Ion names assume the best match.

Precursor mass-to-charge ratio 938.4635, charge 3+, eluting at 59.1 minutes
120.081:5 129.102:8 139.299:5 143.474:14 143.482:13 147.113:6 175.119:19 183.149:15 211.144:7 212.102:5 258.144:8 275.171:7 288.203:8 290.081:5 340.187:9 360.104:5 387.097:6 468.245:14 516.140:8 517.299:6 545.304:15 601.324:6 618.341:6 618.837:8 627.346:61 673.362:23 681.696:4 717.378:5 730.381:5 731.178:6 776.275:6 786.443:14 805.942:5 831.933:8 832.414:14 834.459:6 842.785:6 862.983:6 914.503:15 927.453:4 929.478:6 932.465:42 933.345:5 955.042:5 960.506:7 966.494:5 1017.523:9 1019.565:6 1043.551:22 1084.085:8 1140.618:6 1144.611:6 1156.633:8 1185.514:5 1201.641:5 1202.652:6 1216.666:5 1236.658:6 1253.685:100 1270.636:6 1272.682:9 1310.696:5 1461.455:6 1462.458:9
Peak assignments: 147.113 is y1+ +K; 275.171 is y2+ +Q; 517.299 is y4+ +LE; 717.378 is y6+ +AE; 1017.523 is y8+ +K[Carbamidomethyl]D; 1201.641 is y10+ +AL; 601.324 is y10++; 1272.682 is y11+ +A; 834.459 is y15++; 955.042 is y17++ +KL; 1019.565 is y18++ +E; 1084.085 is y19++ +E; 1140.618 is y20++ +L; 290.081 is b2+ +EC[Carbamidomethyl]; 776.275 is b6+; 129.102 is y1-H2O+; 258.144 is y2-NH3+; 387.097 is b3-H2O+; 516.140 is b4-H2O+; 932.465 is parent-H2O+++; 1202.652 is y10+ isotope
Top hit: EC[Carbamidomethyl]DELEEKLPNAIAALK[Carbamidomethyl]DAELEQK
Reliability: 65%
Next best: none in contention
Neutral mass: 2812.369 Da

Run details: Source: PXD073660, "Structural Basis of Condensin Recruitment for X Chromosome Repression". Organism: Caenorhabditis elegans. Sample details: treatment: BS3 cross-linking; dose: 0.5 mM BS3; extract: in-gel trypsin digest of cross-linked bands. The sample was digested using trypsin. MS used: Orbitrap Ascend.